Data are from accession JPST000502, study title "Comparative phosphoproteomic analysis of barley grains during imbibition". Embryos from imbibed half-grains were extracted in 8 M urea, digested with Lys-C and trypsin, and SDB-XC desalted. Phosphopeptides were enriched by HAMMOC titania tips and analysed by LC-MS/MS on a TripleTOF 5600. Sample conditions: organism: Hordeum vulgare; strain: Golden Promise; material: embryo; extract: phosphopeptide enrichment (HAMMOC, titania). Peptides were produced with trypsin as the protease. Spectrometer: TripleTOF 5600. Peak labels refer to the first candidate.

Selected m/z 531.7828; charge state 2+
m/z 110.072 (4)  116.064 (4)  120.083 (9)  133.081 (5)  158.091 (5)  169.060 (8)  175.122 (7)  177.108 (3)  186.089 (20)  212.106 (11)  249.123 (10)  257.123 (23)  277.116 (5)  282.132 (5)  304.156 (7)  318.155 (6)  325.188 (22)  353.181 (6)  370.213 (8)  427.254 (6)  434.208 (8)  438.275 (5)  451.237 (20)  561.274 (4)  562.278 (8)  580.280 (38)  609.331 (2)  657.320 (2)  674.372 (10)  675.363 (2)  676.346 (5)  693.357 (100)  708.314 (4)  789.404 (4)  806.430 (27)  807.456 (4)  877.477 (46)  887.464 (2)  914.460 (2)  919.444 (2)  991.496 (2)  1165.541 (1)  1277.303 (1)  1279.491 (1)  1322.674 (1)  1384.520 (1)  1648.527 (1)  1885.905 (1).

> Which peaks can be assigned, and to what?
175.12: y1+ +R; 304.16: y2+ +E; 451.24: y3+ +F; 580.28: y4+ +E; 693.36: y5+ +L; 806.43: y6+ +L; 877.48: y7+ +A; 186.09: b2+ +AN; 257.12: b3+ +A; 370.21: b4+ +L; 434.21: y3-NH3+; 282.13: y4-NH3++; 675.36: y5-H2O+; 676.35: y5-NH3+; 789.40: y6-NH3+; 169.06: b2-NH3+; 353.18: b4-NH3+; 158.09: a2+; 120.08: imm F

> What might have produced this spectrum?
ANALLEFER
ID confidence: 0.99

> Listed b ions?
b2, b3 and b4.

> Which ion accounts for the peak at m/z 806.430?
The signal at m/z 806.430 is annotated y6+: the last 6 residues (LLEFER), charge 1+.

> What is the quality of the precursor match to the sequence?
A theoretical m/z of 531.7826 puts the error at +0.5 ppm.

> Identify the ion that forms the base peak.
m/z: 693.357 | Ion: y5+ | Description: the last 5 residues (LEFER), charge 1+